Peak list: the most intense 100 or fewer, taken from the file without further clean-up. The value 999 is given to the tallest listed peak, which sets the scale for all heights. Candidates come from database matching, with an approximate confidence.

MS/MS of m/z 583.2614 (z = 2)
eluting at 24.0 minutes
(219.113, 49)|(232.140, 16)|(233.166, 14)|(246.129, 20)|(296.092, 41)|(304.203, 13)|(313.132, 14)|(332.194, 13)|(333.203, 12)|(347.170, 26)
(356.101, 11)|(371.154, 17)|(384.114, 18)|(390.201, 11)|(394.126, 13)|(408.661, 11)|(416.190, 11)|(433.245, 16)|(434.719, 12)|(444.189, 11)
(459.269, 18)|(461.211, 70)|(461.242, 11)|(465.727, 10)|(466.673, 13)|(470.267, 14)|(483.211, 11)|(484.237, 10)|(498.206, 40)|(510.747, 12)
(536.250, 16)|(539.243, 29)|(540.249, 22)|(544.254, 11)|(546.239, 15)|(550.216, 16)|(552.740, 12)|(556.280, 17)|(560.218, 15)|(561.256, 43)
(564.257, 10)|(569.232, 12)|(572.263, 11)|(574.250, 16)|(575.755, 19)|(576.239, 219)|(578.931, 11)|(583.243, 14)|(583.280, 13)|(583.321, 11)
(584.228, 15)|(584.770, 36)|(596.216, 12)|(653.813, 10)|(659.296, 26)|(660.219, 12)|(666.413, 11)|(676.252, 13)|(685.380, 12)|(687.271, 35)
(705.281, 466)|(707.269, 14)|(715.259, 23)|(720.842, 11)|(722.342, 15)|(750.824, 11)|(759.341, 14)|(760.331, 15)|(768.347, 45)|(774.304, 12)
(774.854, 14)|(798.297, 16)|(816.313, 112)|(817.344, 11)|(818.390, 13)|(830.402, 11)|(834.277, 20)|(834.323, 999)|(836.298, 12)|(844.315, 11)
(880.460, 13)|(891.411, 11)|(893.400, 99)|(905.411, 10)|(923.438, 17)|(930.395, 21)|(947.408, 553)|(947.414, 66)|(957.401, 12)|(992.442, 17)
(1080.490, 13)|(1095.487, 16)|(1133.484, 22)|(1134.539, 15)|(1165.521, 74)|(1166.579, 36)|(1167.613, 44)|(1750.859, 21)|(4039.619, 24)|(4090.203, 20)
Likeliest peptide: AFIEEDNDGR
Match confidence: very strong, 99%
Could also be: nothing close
Modified residues: none; Precursor mass error: +3.0 ppm; Bond coverage: 7 of 9; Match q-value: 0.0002; Observed mass: 1164.508 Da
Interpreted peaks: 219.113 b(2); 232.140 y(2); 304.203 a(3); 332.194 b(3); 347.170 y(3); 390.201 internal FIE; 408.661 y(7)-H2O²⁺; 433.245 a(4); 444.189 y(4)-NH3; 461.211 y(4); 461.242 b(4); 574.250 parent-H2O²⁺; 576.239 y(5); 687.271 y(6)-H2O; 705.281 y(6); 816.313 y(7)-H2O; 834.323 y(7); 947.408 y(8); 1165.521 parent

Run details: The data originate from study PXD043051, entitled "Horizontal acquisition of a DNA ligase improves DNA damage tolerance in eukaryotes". Species of origin: Adineta vaga. Experimental condition: material: whole animal soluble protein extract. Digestion: trypsin. Mass spectrometer: timsTOF Pro.